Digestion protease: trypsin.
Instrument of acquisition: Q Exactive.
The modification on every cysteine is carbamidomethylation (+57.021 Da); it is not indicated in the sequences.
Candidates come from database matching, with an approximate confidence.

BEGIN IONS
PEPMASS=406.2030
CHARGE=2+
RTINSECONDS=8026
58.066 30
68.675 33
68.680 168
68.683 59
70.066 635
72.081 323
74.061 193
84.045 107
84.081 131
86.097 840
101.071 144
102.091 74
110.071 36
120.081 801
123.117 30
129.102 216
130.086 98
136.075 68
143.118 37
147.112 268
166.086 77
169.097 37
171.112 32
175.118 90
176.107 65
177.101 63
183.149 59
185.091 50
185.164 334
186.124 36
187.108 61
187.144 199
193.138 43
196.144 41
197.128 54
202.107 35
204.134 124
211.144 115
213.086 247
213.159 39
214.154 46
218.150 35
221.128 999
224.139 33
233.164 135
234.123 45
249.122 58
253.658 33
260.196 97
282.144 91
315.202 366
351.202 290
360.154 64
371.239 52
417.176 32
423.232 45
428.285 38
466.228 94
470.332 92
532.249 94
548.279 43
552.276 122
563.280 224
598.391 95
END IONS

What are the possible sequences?
TFPDFGK (prob. 99%)

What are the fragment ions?
imm(P) = 70.066; a1 = 74.061; imm(K-NH3) = 84.081; imm(F) = 120.081; y1-H2O = 129.102; y1-NH3 = 130.086; y1 = 147.112; int. PD-CO = 185.091; y2-H2O = 186.124; y2-NH3 = 187.108; y2 = 204.134; int. PD = 213.086; a2 = 221.128; b2 = 249.122; y5 2+ = 282.144; y3 = 351.202; int. FPD = 360.154; int. PDFG = 417.176; y4 = 466.228; y5 = 563.280

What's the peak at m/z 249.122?
Ion b2 is the peak at m/z 249.122: the first 2 residues (TF), charge 1+.